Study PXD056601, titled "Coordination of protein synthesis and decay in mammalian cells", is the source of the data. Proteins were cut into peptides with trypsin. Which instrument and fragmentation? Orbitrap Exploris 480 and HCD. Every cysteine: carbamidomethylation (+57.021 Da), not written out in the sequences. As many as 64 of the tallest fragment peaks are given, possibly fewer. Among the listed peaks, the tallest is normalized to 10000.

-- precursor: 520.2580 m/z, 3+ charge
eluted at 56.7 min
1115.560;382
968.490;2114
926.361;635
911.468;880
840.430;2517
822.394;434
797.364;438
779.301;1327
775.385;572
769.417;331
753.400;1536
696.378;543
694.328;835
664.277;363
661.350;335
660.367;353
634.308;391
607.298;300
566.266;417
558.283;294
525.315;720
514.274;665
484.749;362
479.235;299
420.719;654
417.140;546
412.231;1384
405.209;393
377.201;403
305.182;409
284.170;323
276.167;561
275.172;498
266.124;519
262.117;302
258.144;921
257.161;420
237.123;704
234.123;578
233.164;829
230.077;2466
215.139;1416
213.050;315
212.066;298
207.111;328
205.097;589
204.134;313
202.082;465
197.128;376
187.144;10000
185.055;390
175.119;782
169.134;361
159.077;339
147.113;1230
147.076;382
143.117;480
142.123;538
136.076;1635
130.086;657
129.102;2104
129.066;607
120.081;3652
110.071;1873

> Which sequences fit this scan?
1) TIDNFGASGGNLHQK, probability 99%

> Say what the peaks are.
147.113 (y_1), 275.172 (y_2), 412.231 (y_3), 525.315 (y_4), 696.378 (y_6), 753.400 (y_7), 377.201 (y_7++), 840.430 (y_8), 420.719 (y_8++), 911.468 (y_9), 968.490 (y_10), 484.749 (y_10++), 1115.560 (y_11), 558.283 (y_11++), 215.139 (b_2), 129.102 (y_1-H2O), 130.086 (y_1-NH3), 257.161 (y_2-H2O), 258.144 (y_2-NH3), 197.128 (b_2-H2O), 187.144 (a_2), 129.066 (int(GA)), 159.077 (int(AS)), 202.082 (int(SGG)), 205.097 (int(FG)), 230.077 (int(DN)), 234.123 (int(NF-CO)), 262.117 (int(NF)), 266.124 (int(HQ)), 110.071 (imm. H), 120.081 (imm. F)

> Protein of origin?
Superkiller complex protein 3 (Skic3, F8VPK0), residues 335 to 349 (shared; other genes: 1).

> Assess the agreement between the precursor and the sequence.
A theoretical m/z of 520.2585 puts the error at -0.9 ppm.

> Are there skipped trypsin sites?
There are none.

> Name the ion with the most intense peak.
The peak at m/z 187.144 is a_2: the first 2 residues (TI), charge 1+, minus CO.